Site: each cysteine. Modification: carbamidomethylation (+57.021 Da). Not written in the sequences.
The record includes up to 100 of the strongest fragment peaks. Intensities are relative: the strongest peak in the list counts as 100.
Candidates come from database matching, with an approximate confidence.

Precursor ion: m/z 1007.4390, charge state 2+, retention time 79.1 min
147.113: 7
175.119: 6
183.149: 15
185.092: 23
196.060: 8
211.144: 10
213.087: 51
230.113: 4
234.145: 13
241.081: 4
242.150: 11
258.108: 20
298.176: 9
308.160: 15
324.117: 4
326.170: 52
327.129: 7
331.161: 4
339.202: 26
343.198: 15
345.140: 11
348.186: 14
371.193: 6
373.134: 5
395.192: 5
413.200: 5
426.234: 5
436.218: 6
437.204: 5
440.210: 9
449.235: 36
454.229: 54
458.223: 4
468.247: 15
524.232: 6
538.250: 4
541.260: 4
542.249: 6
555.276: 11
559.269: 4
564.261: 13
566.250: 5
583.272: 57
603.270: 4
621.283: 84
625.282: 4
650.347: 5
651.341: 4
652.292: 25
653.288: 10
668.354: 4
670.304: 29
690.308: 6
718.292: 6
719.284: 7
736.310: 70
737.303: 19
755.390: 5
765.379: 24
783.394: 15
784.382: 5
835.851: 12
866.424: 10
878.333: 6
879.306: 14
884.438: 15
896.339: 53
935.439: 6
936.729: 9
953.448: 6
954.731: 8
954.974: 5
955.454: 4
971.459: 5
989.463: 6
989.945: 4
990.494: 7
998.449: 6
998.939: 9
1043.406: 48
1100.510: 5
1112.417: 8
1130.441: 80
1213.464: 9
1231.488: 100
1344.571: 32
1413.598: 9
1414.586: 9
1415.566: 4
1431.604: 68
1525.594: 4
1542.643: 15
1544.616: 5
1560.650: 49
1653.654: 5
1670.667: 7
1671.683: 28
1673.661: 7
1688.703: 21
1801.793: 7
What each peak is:
- y1 +K, 147.113
- y2 +S, 234.145
- y3 +N, 348.186
- y4 +T, 449.235
- y5 +D, 564.261
- y6 +G, 621.283
- y7 +N[+0.9840], 736.310
- y8 +C, 896.339
- y9 +F, 1043.406
- y10 +S, 1130.441
- y11 +T, 1231.488
- y12 +L, 1344.571
- y13 +S, 1431.604
- y14 +E, 1560.650
- y15 +Q, 1688.703
- y16 +I, 1801.793
- b2 +DP, 213.087
- b3 +I, 326.170
- b4 +Q, 454.229
- b5 +E, 583.272
- b6 +S, 670.304
- b7 +L, 783.394
- b8 +T, 884.438
- b9 +S, 971.459
- y3-NH3, 331.161
- y6-H2O, 603.270
- y7-NH3, 719.284
- y8-H2O, 878.333
- y8-NH3, 879.306
- y13-H2O, 1413.598
- y13-NH3, 1414.586
- y14-H2O, 1542.643
- y15-NH3, 1671.683
- y15-H2O^2+, 835.851
- b3-H2O, 308.160
- b4-H2O, 436.218
- b4-NH3, 437.204
- b5-NH3, 566.250
- b6-H2O, 652.292
- b7-H2O, 765.379
- b8-H2O, 866.424
- b9-H2O, 953.448
- a2, 185.092
- a3, 298.176
- a4, 426.234
- a5, 555.276
- a7, 755.390
- internal PI-CO, 183.149
- internal PI, 211.144
- internal QE-CO, 230.113
- internal IQ, 242.150
- internal QE, 258.108
- internal QES-H2O, 327.129
- internal PIQ, 339.202
- internal QES, 345.140
- internal IQE, 371.193
- internal IQES, 458.223
- internal PIQE, 468.247
Putative peptide: DPIQESLTSFCN[+0.9840]GDTNSK
Chance of being right: 99%
Mods: deamidation on N12
Theoretical neutral mass: 2012.8633 Da
Mass error: +0.1 ppm
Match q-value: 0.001
Source protein: Myosin XVB (Myo15b, I7HPW8)
Protein positions: 2584-2601
Protein's organism: Mus musculus
Observed mass: 2012.863 Da
Order taken from the database: D1-P2

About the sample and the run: The sample was prepared from Mus musculus. Peptides were generated by digestion with trypsin. Dissociation method: HCD.